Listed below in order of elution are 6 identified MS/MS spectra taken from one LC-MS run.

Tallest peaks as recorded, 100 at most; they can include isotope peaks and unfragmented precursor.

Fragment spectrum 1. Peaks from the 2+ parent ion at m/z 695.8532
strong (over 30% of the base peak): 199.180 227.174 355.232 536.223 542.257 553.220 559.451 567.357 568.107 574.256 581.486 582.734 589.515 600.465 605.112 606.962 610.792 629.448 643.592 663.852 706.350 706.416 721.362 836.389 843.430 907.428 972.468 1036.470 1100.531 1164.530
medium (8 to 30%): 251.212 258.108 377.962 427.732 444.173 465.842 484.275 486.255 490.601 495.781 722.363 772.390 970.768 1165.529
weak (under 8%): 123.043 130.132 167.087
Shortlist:
* LIQEADGVM(ox)RDK (0.90)
Modified residues: oxidation on M9
Error: -0.3 ppm
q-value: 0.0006
Neutral mass: 1389.692 Da
Fragment matches:
mz,ion
721.362,y6
836.389,y7
907.428,y8
1036.470,y9
1164.530,y10
227.174,b2
355.232,b3
484.275,b4
772.390,y7-CH4SO
843.430,y8-CH4SO
972.468,y9-CH4SO
1100.531,y10-CH4SO
574.256,y10-NH3^2
199.180,a2
663.852,precursor-CH4SO^2
444.173,int(QEAD)
722.363,y6+i
1165.529,y10+i

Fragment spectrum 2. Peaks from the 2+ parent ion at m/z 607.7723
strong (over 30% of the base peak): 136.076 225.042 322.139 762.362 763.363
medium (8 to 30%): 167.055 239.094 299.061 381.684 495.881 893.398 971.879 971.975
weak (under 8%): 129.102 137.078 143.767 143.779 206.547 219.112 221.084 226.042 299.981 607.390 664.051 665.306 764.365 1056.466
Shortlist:
* SAYMPSSNTEK (0.90)
Modified residues: none
Error: +1.3 ppm
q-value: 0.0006
Neutral mass: 1213.530 Da
Fragment matches:
mz,ion
665.306,y6
762.362,y7
381.684,y7^2
893.398,y8
1056.466,y9
322.139,b3
129.102,y1-H2O
136.076,immonium Y
137.078,immonium Y+i
763.363,y7+i
764.365,y7+2i

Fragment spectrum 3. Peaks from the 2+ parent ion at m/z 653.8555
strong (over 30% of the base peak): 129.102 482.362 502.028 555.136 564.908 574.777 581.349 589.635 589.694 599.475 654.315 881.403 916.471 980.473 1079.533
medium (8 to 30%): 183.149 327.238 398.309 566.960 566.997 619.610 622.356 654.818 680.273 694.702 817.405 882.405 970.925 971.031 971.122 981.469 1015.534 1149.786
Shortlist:
* KVVVGQISDM(ox)SK (0.90)
Modified residues: oxidation on M10
Error: +0.2 ppm
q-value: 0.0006
Neutral mass: 1305.696 Da
Fragment matches:
mz,ion
881.403,y8
980.473,y9
1079.533,y10
327.238,b3
129.102,y1-H2O
817.405,y8-CH4SO
916.471,y9-CH4SO
882.405,y8+i
981.469,y9+i

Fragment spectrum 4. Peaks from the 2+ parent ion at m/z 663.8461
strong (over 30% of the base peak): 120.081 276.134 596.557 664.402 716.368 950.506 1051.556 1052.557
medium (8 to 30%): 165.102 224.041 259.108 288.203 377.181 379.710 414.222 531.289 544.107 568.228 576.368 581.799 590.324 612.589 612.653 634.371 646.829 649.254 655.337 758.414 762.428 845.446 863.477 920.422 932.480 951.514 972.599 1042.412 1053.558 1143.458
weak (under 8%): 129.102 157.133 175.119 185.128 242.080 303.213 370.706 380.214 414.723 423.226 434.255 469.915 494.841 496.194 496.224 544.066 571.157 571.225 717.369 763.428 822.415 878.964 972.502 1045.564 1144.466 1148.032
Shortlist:
* FQTSTQSIMRK (0.99)
Modified residues: none
Error: +1.1 ppm
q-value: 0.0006
Neutral mass: 1325.678 Da
Fragment matches:
mz,ion
303.213,y2
434.255,y3
634.371,y5
762.428,y6
863.477,y7
950.506,y8
1051.556,y9
276.134,b2
377.181,b3
129.102,y1-H2O
581.799,y10-NH3^2
259.108,b2-NH3
655.337,precursor-NH3^2
120.081,immonium F
763.428,y6+i
951.514,y8+i
1052.557,y9+i
1053.558,y9+2i

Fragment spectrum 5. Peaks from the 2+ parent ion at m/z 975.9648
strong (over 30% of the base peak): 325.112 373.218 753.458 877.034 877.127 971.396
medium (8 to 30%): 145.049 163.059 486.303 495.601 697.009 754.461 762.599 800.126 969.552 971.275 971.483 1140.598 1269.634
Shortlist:
* GSM(ox)VYQEGDSQPVALPTR (0.90)
Modified residues: oxidation on M3
Error: -0.1 ppm
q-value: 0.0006
Neutral mass: 1949.915 Da
Fragment matches:
mz,ion
373.218,y3
486.303,y4
753.458,y7
1140.598,y11
1269.634,y12
754.461,y7+i

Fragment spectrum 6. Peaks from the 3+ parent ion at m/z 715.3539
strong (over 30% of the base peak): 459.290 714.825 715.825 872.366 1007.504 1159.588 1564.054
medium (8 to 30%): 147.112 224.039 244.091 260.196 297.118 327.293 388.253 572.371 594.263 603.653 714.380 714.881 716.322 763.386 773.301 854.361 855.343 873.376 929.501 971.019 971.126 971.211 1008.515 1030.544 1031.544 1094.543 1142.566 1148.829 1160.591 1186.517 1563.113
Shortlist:
* EANEGASNVIETNNELAQIK (0.99)
Modified residues: none
Error: +0.3 ppm
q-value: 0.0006
Neutral mass: 2143.040 Da
Fragment matches:
mz,ion
147.112,y1
260.196,y2
388.253,y3
459.290,y4
572.371,y5
929.501,y8
1030.544,y9
1159.588,y10
773.301,b8
872.366,b9
1142.566,y10-NH3
297.118,b3-H2O
854.361,b9-H2O
855.343,b9-NH3
244.091,int(NE)
873.376,b9+i
1031.544,y9+i
1160.591,y10+i

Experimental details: Origin (species): Spironucleus salmonicida. Experimental condition: extract: native anti-HA co-immunoprecipitation eluate. The peptides result from digestion with trypsin. Measurements were performed with Orbitrap Fusion Lumos as the instrument.